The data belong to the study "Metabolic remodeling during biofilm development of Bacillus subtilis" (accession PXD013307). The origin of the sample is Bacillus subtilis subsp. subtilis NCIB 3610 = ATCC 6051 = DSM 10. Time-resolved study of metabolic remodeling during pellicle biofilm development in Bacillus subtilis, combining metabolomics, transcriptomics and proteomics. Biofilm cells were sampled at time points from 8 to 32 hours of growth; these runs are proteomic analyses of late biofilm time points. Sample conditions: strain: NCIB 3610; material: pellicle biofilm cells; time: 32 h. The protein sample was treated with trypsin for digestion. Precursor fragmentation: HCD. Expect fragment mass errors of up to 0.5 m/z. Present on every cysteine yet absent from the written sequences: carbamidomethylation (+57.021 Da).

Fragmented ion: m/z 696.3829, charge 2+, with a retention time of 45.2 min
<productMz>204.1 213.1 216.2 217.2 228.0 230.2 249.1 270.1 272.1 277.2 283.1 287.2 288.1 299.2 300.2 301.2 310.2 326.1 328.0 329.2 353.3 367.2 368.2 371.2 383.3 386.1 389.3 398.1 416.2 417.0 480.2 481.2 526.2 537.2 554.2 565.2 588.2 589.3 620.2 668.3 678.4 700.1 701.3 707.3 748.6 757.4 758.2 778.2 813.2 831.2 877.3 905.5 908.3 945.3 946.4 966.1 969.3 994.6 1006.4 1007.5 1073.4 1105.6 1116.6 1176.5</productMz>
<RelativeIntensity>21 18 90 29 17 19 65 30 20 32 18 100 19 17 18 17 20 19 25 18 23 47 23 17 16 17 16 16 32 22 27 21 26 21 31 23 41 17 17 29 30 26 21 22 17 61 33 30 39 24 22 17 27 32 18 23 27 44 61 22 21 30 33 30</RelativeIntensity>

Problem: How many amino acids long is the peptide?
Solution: It has 13 residues.

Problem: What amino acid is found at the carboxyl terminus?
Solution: Residue: lysine (K).

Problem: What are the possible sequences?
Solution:
#1 SQAVEVANLLYGK (high, 99%)

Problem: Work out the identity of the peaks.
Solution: 204.1 y2, 216.2 b2, 270.1 b3-NH3, 287.2 b3, 367.2 y3, 386.1 b4, 480.2 y4, 668.3 b7-NH3, 707.3 y6, 778.2 y7, 877.3 y8, 1006.4 y9, 1105.6 y10, 1176.5 y11

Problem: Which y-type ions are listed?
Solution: y2, y3, y4, y6, y7, y8, y9, y10 and y11.

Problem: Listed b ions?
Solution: b2, b3 and b4.

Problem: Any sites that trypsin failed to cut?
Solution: None were missed.